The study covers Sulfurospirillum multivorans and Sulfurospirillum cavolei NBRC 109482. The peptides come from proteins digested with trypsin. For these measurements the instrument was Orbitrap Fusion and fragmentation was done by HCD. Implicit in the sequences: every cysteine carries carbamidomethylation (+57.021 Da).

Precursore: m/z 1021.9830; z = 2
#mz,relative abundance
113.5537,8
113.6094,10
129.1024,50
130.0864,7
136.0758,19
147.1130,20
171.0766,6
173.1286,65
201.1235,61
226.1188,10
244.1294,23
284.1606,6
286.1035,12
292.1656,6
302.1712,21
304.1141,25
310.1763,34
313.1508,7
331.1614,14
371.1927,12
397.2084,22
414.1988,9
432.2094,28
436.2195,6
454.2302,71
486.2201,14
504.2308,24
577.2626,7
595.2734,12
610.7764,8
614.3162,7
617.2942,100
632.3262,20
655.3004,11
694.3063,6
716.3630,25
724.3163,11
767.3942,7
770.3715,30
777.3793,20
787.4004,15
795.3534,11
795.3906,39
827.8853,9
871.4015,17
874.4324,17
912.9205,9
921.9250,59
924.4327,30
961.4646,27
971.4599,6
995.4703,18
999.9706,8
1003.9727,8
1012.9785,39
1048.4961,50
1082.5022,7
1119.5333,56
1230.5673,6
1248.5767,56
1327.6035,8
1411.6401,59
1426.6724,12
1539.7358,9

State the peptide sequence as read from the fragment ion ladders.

Charge 2+ and m/z 1021.9830 put the neutral mass of the precursor at 2041.951 Da.

Take water plus a proton (19.018) as the start and read the y series from the C-terminus:
y1 147.1130: +128.0952 = K
y2 310.1763: +163.0633 = Y
y3 397.2084: +87.0321 = S
y4 454.2302: +57.0218 = G
y5 617.2942: +163.0640 = Y
y6 716.3630: +99.0688 = V
y7 787.4004: +71.0374 = A
y8 874.4324: +87.0320 = S
y9 961.4646: +87.0322 = S
y10 1048.4961: +87.0315 = S
y11 1119.5333: +71.0372 = A
y12 1248.5767: +129.0434 = E
y13 1411.6401: +163.0634 = Y
y14 1539.7358: +128.0957 = K
From: last y ion; to: whole peptide (MH+); difference: 503.22 = an unread stretch

b ladder, starting at 1.007 for a proton, read from the N-terminus:
b2 201.1235: +200.1162 = a gap that could be L/I + S, or T + V
b3 302.1712: +101.0477 = T
b5 504.2308: +202.0596 = a gap that could be A + M, or D + S
b6 632.3262: +128.0954 = K
b7 795.3906: +163.0644 = Y
b8 924.4327: +129.0421 = E
b9 995.4703: +71.0376 = A
b10 1082.5022: +87.0319 = S
b(n) 1327.6035: +245.1013 = a gap that could be M + N
b(n) 1426.6724: +99.0689 = V

Result: [200.1162 Da]T[202.0596 Da]KYEASSSAVYGSYK, incomplete where a mass is shown.

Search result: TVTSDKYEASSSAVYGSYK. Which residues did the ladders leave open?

TV weighs 200.116, for the gap of 200.1162.
SD weighs 202.059, for the gap of 202.0596.
The peptide's calculated mass is 2041.948 Da.

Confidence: firm
Labelled peaks:
m/z 147.11: y1
m/z 310.18: y2
m/z 397.21: y3
m/z 454.23: y4
m/z 617.29: y5
m/z 716.36: y6
m/z 787.40: y7
m/z 874.43: y8
m/z 961.46: y9
m/z 1048.50: y10
m/z 1119.53: y11
m/z 1248.58: y12
m/z 1411.64: y13
m/z 1539.74: y14
m/z 770.37: y14(2+)
m/z 827.89: y15(2+)
m/z 871.40: y16(2+)
m/z 921.93: y17(2+)
m/z 971.46: y18(2+)
m/z 201.12: b2
m/z 302.17: b3
m/z 504.23: b5
m/z 632.33: b6
m/z 795.39: b7
m/z 924.43: b8
m/z 995.47: b9
m/z 1082.50: b10
m/z 1327.60: b13
m/z 1426.67: b14
m/z 129.10: y1-H2O
m/z 130.09: y1-NH3
m/z 292.17: y2-H2O
m/z 436.22: y4-H2O
m/z 1230.57: y12-H2O
m/z 912.92: y17-H2O(2+)
m/z 284.16: b3-H2O
m/z 371.19: b4-H2O
m/z 486.22: b5-H2O
m/z 614.32: b6-H2O
m/z 777.38: b7-H2O
m/z 655.30: b13-H2O(2+)
m/z 173.13: a2
m/z 767.39: a7
m/z 1012.98: precursor-H2O(2+)
m/z 244.13: int. DK
m/z 286.10: int. TSD-H2O
m/z 304.11: int. TSD
m/z 313.15: int. SDK-H2O
m/z 331.16: int. SDK
m/z 432.21: int. TSDK
m/z 136.08: imm(Y)